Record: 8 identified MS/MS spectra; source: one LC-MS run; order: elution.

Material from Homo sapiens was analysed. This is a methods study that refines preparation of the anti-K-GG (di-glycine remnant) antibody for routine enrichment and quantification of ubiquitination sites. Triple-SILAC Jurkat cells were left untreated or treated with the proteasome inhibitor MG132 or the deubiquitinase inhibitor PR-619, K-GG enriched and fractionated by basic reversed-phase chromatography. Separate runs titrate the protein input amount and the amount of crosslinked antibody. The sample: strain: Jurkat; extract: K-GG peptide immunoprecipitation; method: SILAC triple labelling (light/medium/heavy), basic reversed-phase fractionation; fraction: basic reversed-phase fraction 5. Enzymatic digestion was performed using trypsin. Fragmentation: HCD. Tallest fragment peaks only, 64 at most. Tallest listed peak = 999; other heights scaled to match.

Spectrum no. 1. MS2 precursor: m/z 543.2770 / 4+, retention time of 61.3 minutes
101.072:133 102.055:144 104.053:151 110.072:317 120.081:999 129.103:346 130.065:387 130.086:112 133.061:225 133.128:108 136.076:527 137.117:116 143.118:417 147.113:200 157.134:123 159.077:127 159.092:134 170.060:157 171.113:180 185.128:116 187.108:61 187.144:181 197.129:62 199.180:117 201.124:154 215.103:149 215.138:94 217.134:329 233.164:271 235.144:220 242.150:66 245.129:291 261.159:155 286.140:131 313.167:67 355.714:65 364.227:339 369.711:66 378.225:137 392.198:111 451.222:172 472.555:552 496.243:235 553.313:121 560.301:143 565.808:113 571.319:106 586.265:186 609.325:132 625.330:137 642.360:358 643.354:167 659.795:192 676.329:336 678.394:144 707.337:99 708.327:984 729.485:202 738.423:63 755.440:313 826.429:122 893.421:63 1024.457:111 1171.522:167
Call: KKAQDALPFFMM(ox)HLGYEK [95%]
Intensity explained: 66%; Bonds covered: 11 of 17; Stretches of unproven order: A3-D5, M12-H13, G15-E17
Identified fragments: immonium Q 101.07, immonium E 102.06, immonium M 104.05, immonium H 110.07, immonium F 120.08, b2++ 129.10, y1-NH3 130.09, immonium Y 136.08, int(LG-CO) 143.12, y1 147.11, int(AL-CO) 157.13, int(LG) 171.11, int(AL) 185.13, int(PF-CO) 217.13, int(PF) 245.13, b6-NH3++ 313.17, b7-NH3++ 369.71, b7++ 378.23, int(PFF) 392.20, y11+++ 472.56, y4 496.24, b5-H2O 553.31, b5 571.32, y9++ 586.27, y5 609.33, b6-NH3 625.33, b6 642.36, y10++ 659.80, y11-CH4SO++ 676.33, y11++ 708.33, b7-NH3 738.42, b7 755.44, y7 893.42, y8 1024.46, y9 1171.52

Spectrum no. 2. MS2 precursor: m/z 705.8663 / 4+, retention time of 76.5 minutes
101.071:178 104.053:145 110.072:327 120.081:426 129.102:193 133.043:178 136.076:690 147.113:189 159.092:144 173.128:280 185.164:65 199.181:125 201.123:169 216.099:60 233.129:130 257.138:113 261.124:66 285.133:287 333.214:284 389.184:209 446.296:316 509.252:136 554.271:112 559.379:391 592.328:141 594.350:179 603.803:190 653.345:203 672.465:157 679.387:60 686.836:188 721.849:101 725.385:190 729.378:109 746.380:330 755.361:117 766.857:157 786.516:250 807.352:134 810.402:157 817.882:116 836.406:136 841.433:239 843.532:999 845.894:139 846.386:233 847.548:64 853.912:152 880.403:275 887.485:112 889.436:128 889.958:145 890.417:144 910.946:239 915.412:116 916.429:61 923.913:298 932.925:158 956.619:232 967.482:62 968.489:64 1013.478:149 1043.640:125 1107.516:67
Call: HFLGKDHLNFYC(cam)TGSSLGNLILSVK [99%]
Intensity explained: 57%; Bonds covered: 14 of 24; Stretches of unproven order: H1-F2, L3-Y11, S23-V24
Identified fragments: immonium H 110.07, immonium F 120.08, y1-H2O 129.10, immonium C(cam) 133.04, immonium Y 136.08, y1 147.11, int(SL-CO) 173.13, int(SL) 201.12, a2 257.14, b2 285.13, y3 333.21, y4 446.30, y5 559.38, y12++ 594.35, y6 672.47, b11++ 686.84, b12++ 766.86, y7 786.52, y8 843.53, b14++ 845.89, b15-H2O++ 880.40, b16-H2O++ 923.91, b16++ 932.93, y9 956.62, y10 1043.64

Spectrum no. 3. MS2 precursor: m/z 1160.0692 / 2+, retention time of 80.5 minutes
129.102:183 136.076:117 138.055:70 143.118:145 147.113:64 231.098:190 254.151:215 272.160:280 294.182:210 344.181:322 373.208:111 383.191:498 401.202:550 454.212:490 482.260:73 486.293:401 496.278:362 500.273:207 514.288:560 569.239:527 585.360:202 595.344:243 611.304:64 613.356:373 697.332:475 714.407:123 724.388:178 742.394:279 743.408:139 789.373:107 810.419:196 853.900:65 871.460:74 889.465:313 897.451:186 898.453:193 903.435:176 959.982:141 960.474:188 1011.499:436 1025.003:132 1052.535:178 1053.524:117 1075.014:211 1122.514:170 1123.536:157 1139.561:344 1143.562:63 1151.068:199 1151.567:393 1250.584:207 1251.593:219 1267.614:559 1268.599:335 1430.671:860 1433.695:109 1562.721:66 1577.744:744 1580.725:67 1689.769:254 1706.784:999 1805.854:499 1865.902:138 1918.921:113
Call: GLTELVEFYQQNSLKDC(cam)FK [99%]
Intensity explained: 89%; Bonds covered: 17 of 18; Stretches of unproven order: G1-L2
Identified fragments: y1-H2O 129.10, immonium Y 136.08, a2 143.12, y1 147.11, int(TE) 231.10, b3-H2O 254.15, b3 272.16, y2 294.18, int(LTE) 344.18, a4 373.21, b4-H2O 383.19, b4 401.20, y3 454.21, a5 486.29, b5-H2O 496.28, b5 514.29, y4 569.24, a6 585.36, b6-H2O 595.34, b6 613.36, y5 697.33, a7 714.41, b7-H2O 724.39, b7 742.39, y12++ 789.37, y6 810.42, y13++ 853.90, b8-H2O 871.46, b8 889.47, y7 897.45, y7 isotope 898.45, y14++ 903.44, y15++ 959.98, y8 1011.50, b9 1052.54, y17++ 1075.01, y9-NH3 1122.51, y9 1139.56, p-H2O++ 1151.07, p-NH3++ 1151.57, y10-NH3 1250.58, y10-NH3 isotope 1251.59, y10 1267.61, y11 1430.67, y12 1577.74, y13-NH3 1689.77, y13 1706.78, y14 1805.85, b16 1865.90, y15 1918.92

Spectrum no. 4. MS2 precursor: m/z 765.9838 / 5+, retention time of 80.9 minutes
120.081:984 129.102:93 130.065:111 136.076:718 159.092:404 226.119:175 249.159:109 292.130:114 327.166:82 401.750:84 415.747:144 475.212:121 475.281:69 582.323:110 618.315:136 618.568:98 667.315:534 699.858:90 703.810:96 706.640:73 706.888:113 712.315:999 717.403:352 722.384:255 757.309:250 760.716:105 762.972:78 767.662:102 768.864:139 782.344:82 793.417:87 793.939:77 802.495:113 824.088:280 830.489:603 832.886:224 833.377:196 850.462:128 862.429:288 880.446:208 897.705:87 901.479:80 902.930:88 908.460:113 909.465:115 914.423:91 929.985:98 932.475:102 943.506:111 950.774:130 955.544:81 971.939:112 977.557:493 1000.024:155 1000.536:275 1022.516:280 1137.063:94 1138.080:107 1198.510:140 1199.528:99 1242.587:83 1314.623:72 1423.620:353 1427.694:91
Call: LRYVANLFPYKGYIWNYGAIPQTWEDPGHNDK [90%]
Intensity explained: 62%; Bonds covered: 10 of 31; Stretches of unproven order: L1-N6, P9-N16, G18-A19, P21-Q22, T23-E25, P27-K32
Identified fragments: immonium F 120.08, y1-H2O 129.10, immonium Y 136.08, immonium W 159.09, int(PQ) 226.12, int(YGA) 292.13, int(PQT) 327.17, b7++ 415.75, y12+++ 475.21, y6 667.32, y12-NH3++ 703.81, y12++ 712.32, b6 717.40, int(PYKGYI) 722.38, int(PQTWED) 757.31, y13++ 768.86, y7 782.34, a7 802.50, b7 830.49, y15++ 832.89, y16++ 914.42, b8 977.56, b16++ 1000.02, y10 1198.51, y12 1423.62

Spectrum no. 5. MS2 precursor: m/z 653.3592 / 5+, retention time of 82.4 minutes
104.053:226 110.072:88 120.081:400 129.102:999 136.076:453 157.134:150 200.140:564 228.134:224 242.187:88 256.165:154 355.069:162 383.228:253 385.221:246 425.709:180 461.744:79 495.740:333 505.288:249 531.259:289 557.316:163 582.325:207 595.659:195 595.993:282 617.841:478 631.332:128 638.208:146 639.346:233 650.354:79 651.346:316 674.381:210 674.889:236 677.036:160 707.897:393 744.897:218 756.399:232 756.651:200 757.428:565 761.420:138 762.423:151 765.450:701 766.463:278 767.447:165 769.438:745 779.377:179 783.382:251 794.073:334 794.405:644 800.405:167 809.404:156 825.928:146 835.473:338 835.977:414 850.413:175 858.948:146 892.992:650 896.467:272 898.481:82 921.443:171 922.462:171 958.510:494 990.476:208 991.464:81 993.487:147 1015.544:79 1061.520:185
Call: LKVSLHEDLGAALMDGVVLC(cam)HLVNHIRPR [90%]
Intensity explained: 37%; Bonds covered: 11 of 28; Stretches of unproven order: L1-K2, V3-D8, L9-A11, C20-R29
Identified fragments: immonium M 104.05, immonium H 110.07, b2 242.19, int(AAL) 256.17, b8++ 461.74, y12+++ 505.29, y14+++ 557.32, b11++ 582.33, y15+++ 595.66, y15+++ isotope 595.99, b12++ 617.84, y16+++ 639.35, y10++ 651.35, b13++ 674.38, b13++ isotope 674.89, y17+++ 677.04, y11++ 707.90, y12++ 757.43, b16++ 825.93, y14++ 835.47, y14++ isotope 835.98, y15++ 892.99, y16++ 958.51

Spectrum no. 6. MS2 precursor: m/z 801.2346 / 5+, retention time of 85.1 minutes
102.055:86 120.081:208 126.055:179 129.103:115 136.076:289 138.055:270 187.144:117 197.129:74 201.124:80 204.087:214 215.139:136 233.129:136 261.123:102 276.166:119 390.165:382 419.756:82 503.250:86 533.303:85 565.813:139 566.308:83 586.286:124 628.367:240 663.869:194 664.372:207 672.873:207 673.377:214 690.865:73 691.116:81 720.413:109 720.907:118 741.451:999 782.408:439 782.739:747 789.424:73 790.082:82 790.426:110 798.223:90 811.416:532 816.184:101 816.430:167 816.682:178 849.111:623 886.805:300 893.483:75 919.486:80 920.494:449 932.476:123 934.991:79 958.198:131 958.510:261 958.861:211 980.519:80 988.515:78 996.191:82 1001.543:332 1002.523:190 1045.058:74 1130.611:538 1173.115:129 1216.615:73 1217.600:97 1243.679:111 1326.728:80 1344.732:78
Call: KGELSIIPYEITLLSPC(cam)LHM(ox)LPHLHFGLKDKETR [90%]
Intensity explained: 71%; Bonds covered: 13 of 33; Stretches of unproven order: K1-I6, Y9-E10, P16-H19, M20-L21, P22-D30, K31-E32, T33-R34
Identified fragments: immonium E 102.06, immonium F 120.08, immonium Y 136.08, int(IT-CO) 187.14, int(IT-H2O) 197.13, int(LS) 201.12, int(IT) 215.14, int(PY-CO) 233.13, int(PY) 261.12, y2 276.17, int(PYE) 390.17, b8++ 419.76, int(IPYE) 503.25, y4 533.30, b10++ 565.81, b6 628.37, b12-H2O++ 663.87, b12-NH3++ 664.37, b12++ 672.87, b12++ isotope 673.38, b13-H2O++ 720.41, b13-NH3++ 720.91, b7 741.45, y19+++ 782.41, y19+++ isotope 782.74, y13++ 789.42, y20+++ 811.42, y21+++ 849.11, y22+++ 886.81, y15++ 919.49, y23+++ 920.49, y24+++ 958.20, b10 1130.61, y19++ 1173.12, y20++ 1216.62, b11 1243.68, b12-H2O 1326.73, b12 1344.73

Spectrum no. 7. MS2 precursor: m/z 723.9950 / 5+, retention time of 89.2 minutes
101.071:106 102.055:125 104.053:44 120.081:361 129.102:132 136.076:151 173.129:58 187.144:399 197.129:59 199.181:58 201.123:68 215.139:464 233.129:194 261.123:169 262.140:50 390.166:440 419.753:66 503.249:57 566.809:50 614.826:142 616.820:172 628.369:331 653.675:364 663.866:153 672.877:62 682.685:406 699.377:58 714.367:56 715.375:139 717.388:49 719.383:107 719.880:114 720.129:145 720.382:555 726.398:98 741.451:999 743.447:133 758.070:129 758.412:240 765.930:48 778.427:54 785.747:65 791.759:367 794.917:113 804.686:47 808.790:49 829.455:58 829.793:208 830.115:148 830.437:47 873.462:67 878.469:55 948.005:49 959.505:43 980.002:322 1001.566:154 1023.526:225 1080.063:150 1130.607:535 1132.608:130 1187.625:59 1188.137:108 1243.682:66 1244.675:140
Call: KGELSIIPYEITLLSPC(cam)LHM(ox)LPHLHFGLKDK [90%]
Intensity explained: 74%; Bonds covered: 13 of 30; Stretches of unproven order: K1-I6, P16-L18, M20-K29, D30-K31
Identified fragments: immonium E 102.06, immonium M 104.05, immonium F 120.08, y1-H2O 129.10, immonium Y 136.08, int(LS-CO) 173.13, int(IT-CO) 187.14, int(IT-H2O) 197.13, int(LS) 201.12, int(IT) 215.14, int(PY-CO) 233.13, int(PY) 261.12, y2 262.14, int(PYE) 390.17, b8++ 419.75, int(IPYE) 503.25, b6 628.37, y16+++ 653.68, b12-H2O++ 663.87, b12++ 672.88, y17+++ 682.69, y12-H2O++ 717.39, y18+++ 720.38, y12++ 726.40, b7 741.45, y19+++ 758.07, y20+++ 791.76, y13++ 794.92, y21+++ 829.46, y16-CH4SO++ 948.01, y16++ 980.00, b9 1001.57, y17++ 1023.53, y18++ 1080.06, b10 1130.61, b11 1243.68

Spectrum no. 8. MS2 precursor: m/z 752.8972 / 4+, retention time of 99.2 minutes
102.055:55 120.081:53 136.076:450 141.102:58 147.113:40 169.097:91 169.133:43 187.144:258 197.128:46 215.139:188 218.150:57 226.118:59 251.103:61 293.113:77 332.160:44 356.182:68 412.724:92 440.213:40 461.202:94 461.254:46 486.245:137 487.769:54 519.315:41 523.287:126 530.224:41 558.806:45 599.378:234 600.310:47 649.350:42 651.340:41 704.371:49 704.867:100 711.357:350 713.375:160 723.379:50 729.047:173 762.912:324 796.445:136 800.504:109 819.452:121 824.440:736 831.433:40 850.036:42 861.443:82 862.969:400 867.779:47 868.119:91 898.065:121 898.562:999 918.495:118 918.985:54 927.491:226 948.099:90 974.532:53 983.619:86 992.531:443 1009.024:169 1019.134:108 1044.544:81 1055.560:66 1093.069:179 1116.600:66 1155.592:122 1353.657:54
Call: (pyro)-QAFRPQLPAYESLVQEIHHYVTSIAK [99%]
Intensity explained: 63%; Bonds covered: 16 of 25; Stretches of unproven order: Q1-R4, P5-Q6, E16-I17, H19-V21, T22-I24
Identified fragments: immonium E 102.06, immonium F 120.08, immonium Y 136.08, int(PA-CO) 141.10, y1 147.11, int(PA) 169.10, y2 218.15, int(PQ) 226.12, int(YE) 293.11, int(PAY) 332.16, b6++ 356.18, b7++ 412.72, int(PAYE) 461.20, b8++ 461.25, b4 486.25, y5 519.32, y11++ 649.35, y12-H2O++ 704.37, y12-NH3++ 704.87, b6 711.36, y12++ 713.38, y19+++ 729.05, y13++ 762.91, a7 796.45, y14++ 819.45, b7 824.44, y15++ 862.97, y8 918.50, y16-NH3++ 918.99, y16++ 927.49, b9 992.53, y17++ 1009.02, y18++ 1044.54, y9 1055.56, y19++ 1093.07, b10 1155.59, b12-H2O 1353.66